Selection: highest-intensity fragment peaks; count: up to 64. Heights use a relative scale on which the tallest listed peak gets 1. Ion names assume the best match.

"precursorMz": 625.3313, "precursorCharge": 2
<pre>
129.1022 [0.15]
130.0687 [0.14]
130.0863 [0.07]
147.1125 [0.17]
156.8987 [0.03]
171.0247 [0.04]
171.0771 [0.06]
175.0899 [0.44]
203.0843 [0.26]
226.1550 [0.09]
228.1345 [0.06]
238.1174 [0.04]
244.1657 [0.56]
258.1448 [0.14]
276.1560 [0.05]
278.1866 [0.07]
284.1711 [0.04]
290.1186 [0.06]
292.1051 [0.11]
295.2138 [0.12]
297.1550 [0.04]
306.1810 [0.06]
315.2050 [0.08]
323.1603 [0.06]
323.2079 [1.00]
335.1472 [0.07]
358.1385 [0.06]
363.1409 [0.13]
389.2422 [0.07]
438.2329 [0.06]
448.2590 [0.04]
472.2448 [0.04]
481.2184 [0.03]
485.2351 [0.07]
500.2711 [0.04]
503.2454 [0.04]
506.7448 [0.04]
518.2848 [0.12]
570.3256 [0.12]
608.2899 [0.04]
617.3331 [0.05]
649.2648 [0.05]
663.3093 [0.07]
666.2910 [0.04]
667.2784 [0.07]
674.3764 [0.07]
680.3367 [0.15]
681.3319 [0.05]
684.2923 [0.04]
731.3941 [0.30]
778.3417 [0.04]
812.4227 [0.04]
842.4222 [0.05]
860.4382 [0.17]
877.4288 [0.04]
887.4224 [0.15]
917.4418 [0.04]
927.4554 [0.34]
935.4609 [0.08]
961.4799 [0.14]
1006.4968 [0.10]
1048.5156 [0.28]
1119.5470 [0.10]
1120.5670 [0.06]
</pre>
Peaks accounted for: -
Top hit: no peptide assigned
Neutral mass: 1248.648 Da

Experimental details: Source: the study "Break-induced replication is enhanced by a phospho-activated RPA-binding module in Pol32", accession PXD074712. Organisms in this study: Escherichia coli and Saccharomyces cerevisiae. Sample details: material: recombinant Trx-Pol32 RBM (aa 248-264) fusion protein expressed in E. coli; treatment: in vitro kinase reaction with TAP-tagged Cka2. The protein sample was treated with trypsin for digestion. Data were collected with HCD fragmentation on Orbitrap Exploris 480.